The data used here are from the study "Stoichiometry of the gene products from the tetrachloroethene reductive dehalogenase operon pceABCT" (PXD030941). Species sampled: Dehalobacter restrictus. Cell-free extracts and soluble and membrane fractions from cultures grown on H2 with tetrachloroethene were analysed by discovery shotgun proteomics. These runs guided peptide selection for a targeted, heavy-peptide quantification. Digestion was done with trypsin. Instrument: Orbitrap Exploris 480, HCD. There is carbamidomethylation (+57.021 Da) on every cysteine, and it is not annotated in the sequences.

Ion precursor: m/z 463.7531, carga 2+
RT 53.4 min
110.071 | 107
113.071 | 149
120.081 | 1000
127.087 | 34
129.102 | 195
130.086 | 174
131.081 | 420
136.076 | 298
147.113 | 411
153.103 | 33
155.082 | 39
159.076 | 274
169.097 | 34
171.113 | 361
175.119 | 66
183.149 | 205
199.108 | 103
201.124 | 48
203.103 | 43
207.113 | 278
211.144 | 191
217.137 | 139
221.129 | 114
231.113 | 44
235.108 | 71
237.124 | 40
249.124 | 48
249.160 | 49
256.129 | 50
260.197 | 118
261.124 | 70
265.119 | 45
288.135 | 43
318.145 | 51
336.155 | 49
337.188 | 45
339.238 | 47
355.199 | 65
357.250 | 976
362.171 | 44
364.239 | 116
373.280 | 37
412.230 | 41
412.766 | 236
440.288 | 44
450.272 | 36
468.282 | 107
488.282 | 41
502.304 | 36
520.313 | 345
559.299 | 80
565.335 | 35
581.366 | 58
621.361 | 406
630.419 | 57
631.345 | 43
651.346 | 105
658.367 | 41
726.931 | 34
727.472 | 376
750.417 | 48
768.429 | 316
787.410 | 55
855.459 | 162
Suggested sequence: ASFTYPIK
Probability correct: 99%
Other contenders: -
Chemical formula: C45H67N9O12
Explained intensity: 69%
Backbone bonds with an ion: 7 of 7
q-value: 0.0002
Order not shown by the fragments: none
Fragment assignments: 120.081: Imm-F | 129.102: y1-H2O+ | 130.086: y1-NH3+ | 131.081: a2+ | 136.076: Imm-Y | 147.113: y1+ | 159.076: b2+ | 183.149: int. PI-CO | 207.113: int. SF-CO | 211.144: int. PI | 221.129: int. FT-CO | 231.113: int. FT-H2O | 235.108: int. SF | 237.124: int. TY-CO | 249.124: int. FT | 260.197: y2+ | 261.124: int. YP | 265.119: int. TY | 288.135: b3-H2O+ | 318.145: int. SFT-H2O | 336.155: int. SFT | 339.238: y3-H2O+ | 357.250: y3+ | 362.171: int. TYP | 502.304: y4-H2O+ | 520.313: y4+ | 621.361: y5+ | 750.417: y6-H2O+ | 768.429: y6+ | 855.459: y7+